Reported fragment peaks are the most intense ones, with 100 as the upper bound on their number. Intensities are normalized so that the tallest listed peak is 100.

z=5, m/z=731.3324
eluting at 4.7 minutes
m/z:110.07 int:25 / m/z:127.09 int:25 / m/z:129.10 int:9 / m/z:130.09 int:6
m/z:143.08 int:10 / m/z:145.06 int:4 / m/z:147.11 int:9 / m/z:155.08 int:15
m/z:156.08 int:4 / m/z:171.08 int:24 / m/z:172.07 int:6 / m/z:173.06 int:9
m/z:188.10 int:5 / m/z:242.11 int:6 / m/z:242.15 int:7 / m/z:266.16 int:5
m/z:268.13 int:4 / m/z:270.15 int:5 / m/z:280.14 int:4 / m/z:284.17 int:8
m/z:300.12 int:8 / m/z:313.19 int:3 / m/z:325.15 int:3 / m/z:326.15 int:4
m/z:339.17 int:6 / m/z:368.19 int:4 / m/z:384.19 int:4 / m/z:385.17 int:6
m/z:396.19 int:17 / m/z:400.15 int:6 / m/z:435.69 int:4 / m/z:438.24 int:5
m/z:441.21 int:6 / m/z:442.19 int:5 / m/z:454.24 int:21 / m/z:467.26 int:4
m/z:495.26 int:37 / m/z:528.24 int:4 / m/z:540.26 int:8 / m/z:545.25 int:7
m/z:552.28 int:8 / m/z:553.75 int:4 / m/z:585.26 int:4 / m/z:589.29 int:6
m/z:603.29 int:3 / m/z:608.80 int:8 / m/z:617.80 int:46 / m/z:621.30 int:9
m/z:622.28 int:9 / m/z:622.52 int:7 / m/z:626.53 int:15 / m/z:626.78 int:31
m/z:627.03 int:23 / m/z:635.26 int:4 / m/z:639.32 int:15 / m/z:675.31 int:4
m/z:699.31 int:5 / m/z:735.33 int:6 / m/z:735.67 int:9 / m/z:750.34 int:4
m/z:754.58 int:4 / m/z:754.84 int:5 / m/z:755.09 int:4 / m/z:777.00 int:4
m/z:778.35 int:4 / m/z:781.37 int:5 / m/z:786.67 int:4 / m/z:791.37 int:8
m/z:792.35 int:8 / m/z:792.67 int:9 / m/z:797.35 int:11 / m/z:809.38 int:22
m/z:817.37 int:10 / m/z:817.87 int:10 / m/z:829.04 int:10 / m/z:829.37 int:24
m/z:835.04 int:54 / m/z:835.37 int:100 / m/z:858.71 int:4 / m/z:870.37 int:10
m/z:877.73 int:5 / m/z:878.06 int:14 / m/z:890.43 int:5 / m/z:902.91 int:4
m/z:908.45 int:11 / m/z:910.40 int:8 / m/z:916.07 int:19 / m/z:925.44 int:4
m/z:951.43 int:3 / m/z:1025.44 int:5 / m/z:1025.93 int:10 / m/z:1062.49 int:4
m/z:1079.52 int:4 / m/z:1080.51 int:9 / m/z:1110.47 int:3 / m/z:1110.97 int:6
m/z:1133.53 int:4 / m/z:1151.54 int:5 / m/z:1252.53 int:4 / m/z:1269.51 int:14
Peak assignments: y1 = 147.11 | y2 = 284.17 | y4 = 454.24 | y10 = 1080.51 | y11++ = 589.29 | y12++ = 617.80 | y13++ = 675.31 | y16++ = 817.37 | y16+++ = 545.25 | y18++ = 902.91 | y22+++ = 735.33 | y23+++ = 778.35 | y24+++ = 797.35 | y25+++ = 835.04 | y26+++ = 858.71 | y27+++ = 877.73 | b2 = 155.08 | b3 = 268.13 | b4 = 325.15 | b5 = 396.19 | b6 = 495.26 | b7 = 552.28 | b8 = 639.32 | b10 = 809.38 | b11 = 908.45 | b13 = 1079.52 | y1-H2O = 129.10 | y1-NH3 = 130.09 | y2-H2O = 266.16 | y12-H2O++ = 608.80 | b8-H2O = 621.30 | b10-H2O = 791.37 | b11-H2O = 890.43 | b13-NH3 = 1062.49 | b14-NH3 = 1133.53 | a2 = 127.09 | a5 = 368.19 | a6 = 467.26 | internal P(ox)G-CO = 143.08 | internal GS = 145.06 | internal P(ox)G = 171.08 | internal NG = 172.07 | internal DG = 173.06 | internal QP(ox) = 242.11 | internal P(ox)GV = 270.15 | internal P(ox)GE = 300.12 | internal PP(ox)GA = 339.17 | internal P(ox)GVN = 384.19 | internal DGNP(ox) = 400.15 | internal PP(ox)GAV = 438.24 | internal P(ox)GVNG = 441.21 | imm. H = 110.07 | y22+++ iso1 = 735.67 | y16++ iso1 = 817.87 | y25+++ iso1 = 835.37 | y27+++ iso1 = 878.06
Rank 1: GPP(ox)GAVGSP(ox)GVNGAP(ox)GEAGRDGNP(ox)GNDGPP(ox)GRDGQP(ox)GHK - 65%; or something else - 35%
Measured neutral mass: 3651.626 Da

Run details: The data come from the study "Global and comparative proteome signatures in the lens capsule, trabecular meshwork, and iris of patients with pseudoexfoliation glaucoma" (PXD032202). The sample under study is from Homo sapiens. Recorded for this sample: clinical group: pseudoexfoliation glaucoma. The proteins underwent trypsin digestion. The instrument was Q Exactive, and the fragmentation method was HCD.